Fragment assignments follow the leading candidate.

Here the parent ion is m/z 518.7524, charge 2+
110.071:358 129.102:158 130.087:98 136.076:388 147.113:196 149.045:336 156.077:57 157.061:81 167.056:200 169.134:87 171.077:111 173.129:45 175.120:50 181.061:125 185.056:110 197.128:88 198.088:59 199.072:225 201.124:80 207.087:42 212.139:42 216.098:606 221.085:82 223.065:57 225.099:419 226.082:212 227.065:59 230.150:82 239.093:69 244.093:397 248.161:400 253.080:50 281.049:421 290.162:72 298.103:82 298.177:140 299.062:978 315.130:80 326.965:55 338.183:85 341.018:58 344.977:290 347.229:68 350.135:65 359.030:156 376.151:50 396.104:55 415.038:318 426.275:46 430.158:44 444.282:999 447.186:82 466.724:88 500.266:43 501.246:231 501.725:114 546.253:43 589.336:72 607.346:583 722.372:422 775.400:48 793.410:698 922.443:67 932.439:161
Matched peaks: 147.113 y1+ | 248.161 y2+ | 347.229 y3+ | 444.282 y4+ | 607.346 y5+ | 722.372 y6+ | 793.410 y7+ | 244.093 b2+ | 315.130 b3+ | 430.158 b4+ | 129.102 y1-H2O+ | 130.087 y1-NH3+ | 230.150 y2-H2O+ | 426.275 y4-H2O+ | 589.336 y5-H2O+ | 775.400 y7-H2O+ | 226.082 b2-H2O+ | 227.065 b2-NH3+ | 298.103 b3-NH3+ | 216.098 a2+ | 169.134 internal-PV-CO | 173.129 internal-VT-CO | 197.128 internal-PV | 201.124 internal-VT | 298.177 internal-PVT | 350.135 internal-ADY | 376.151 internal-DYP | 447.186 internal-ADYP | 136.076 imm Y
Shortlist: {"NEADYPVTK": 0.99}
Modifications: none | Elemental formula: C45H69N11O17 | Share of listed intensity explained: 53% | Bonds covered: 7 of 8 | Measured neutral mass: 1035.490 Da

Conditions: Material from Danio rerio was analysed. Sample conditions: material: gut; genotype: wild type. Digestion was done with trypsin. The measurements used Orbitrap Exploris 480 as the mass spectrometer and HCD for fragmentation.